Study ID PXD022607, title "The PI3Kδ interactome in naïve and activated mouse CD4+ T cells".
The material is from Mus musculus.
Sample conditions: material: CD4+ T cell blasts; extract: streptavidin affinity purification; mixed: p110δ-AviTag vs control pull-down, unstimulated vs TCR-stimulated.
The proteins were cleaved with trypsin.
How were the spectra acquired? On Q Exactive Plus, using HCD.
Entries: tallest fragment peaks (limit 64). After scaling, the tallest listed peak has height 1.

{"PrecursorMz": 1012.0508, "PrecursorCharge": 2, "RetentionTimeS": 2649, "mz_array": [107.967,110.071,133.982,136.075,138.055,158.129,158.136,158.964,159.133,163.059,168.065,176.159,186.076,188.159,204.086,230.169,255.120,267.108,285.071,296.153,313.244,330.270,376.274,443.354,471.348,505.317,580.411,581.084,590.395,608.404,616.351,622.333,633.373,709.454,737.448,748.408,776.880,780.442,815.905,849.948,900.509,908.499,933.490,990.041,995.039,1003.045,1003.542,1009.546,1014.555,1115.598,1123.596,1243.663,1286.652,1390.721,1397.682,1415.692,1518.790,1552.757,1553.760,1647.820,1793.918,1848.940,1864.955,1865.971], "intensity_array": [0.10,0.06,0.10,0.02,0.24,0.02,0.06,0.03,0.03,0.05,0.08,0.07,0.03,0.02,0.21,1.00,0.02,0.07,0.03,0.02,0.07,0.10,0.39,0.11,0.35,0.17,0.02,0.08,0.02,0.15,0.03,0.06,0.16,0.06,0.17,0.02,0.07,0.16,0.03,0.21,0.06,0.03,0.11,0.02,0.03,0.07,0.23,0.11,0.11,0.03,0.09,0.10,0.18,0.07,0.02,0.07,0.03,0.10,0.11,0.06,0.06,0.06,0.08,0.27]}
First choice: K(tmt)LHEYNTQFQEK(tmt) [confident, 98%]
Modified residues: a TMT 6/10/11-plex tag on K1 and a TMT 6/10/11-plex tag on K12
Molecular formula: C86[13C]8H145N21[15N]2O26
Theoretical neutral mass: 2022.0940 Da
Error: -3.4 ppm
Backbone bonds with an ion: 10 of 11
Measured neutral mass: 2022.087 Da
Ion assignments:
230.17: tag ion
376.27: y1
471.35: b2
1003.54: p-NH3²⁺
1286.65: y8
505.32: y2
737.45: b4
780.44: y4
633.37: y3
608.40: b3
443.35: a2
1553.76: y10 isotope
1014.56: b6
1009.55: y6
1552.76: y10
330.27: a1
1243.66: b8
1123.60: y7
1003.05: p-H2O²⁺
1415.69: y9
776.88: y10²⁺
267.11: internal HE
1390.72: b9
900.51: b5
110.07: Imm-H
1647.82: b11
709.45: a4
622.33: b8²⁺
908.50: y5
616.35: y3-NH3
1115.60: b7
1518.79: b10
815.91: b11-NH3²⁺
580.41: a3
1397.68: y9-H2O
590.40: b3-H2O
136.08: Imm-Y